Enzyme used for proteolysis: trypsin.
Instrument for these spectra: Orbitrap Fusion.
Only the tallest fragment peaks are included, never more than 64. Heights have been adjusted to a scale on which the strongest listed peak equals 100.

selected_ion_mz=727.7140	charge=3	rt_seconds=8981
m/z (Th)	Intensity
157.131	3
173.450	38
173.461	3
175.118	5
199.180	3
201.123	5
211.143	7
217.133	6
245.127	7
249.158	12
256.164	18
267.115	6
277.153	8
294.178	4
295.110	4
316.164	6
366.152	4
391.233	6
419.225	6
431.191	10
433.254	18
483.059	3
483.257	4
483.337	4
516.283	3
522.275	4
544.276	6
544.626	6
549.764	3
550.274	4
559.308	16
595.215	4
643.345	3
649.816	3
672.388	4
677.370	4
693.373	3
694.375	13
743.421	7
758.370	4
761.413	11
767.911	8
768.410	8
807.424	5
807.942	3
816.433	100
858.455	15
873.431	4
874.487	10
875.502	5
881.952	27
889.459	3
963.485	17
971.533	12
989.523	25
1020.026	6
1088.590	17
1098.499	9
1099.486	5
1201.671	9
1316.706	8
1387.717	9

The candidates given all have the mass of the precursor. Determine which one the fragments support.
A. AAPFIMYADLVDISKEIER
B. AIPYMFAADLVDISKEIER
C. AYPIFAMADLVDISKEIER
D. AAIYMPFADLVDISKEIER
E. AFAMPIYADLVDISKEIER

D (AAIYMPFADLVDISKEIER).

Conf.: 99%
Identified fragments:
175.12  y1
201.12  int. IS
217.13  int. PF-CO
245.13  int. PF
249.16  int. IY-CO
256.16  b3
267.12  int. YM-CO
277.15  int. IY
295.11  int. YM
316.16  int. PFA
391.23  a4
419.23  b4
431.19  int. PFAD
522.28  a5
544.28  int. PFADL
550.27  b5
643.35  int. PFADLV
694.38  y12(2+)
761.41  y6
767.91  y13(2+)
768.41  y13(2+) iso1
807.42  y14-H2O(2+)
816.43  y14(2+)
873.43  y15-NH3(2+)
874.49  y7
881.95  y15(2+)
963.49  y16(2+)
989.52  y8
1020.03  y17(2+)
1088.59  y9
1201.67  y10
1316.71  y11